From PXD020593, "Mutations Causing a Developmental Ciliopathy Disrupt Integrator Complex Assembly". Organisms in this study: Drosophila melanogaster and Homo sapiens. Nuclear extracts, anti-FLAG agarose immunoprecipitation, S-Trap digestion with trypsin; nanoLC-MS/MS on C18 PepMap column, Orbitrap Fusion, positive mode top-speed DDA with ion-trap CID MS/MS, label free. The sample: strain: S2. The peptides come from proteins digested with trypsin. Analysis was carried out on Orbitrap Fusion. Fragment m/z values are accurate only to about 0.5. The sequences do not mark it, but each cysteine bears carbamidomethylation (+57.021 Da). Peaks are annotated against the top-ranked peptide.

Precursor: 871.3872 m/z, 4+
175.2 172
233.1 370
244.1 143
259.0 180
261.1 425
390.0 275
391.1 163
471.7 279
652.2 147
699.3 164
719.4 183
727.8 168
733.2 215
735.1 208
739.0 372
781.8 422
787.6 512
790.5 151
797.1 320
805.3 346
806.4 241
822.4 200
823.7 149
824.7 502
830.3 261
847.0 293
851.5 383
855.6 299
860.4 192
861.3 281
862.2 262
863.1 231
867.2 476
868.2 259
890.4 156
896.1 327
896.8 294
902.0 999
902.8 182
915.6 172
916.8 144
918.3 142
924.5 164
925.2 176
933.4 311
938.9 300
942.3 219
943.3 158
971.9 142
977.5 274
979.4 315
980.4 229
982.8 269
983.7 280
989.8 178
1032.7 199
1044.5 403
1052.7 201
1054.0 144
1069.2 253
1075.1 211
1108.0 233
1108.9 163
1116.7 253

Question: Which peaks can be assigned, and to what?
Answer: y1+ at 175.2 | a2+ at 233.1 | b2+ at 261.1 | b3+ at 390.0 | y8++ at 471.7 | b5+ at 652.2 | y12++ at 727.8 | y19+++ at 787.6 | y7+ at 805.3 | y14++ at 860.4 | y22+++ at 902.0 | y15++ or y8-H2O+ at 924.5 | y8+ at 942.3 | y8+ 13C at 943.3 | y17++ at 1052.7 | y18++ at 1116.7

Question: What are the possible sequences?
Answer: MEEM(+15.99)DQSQQQQQQQQHQQQQHGEIMLSR - very high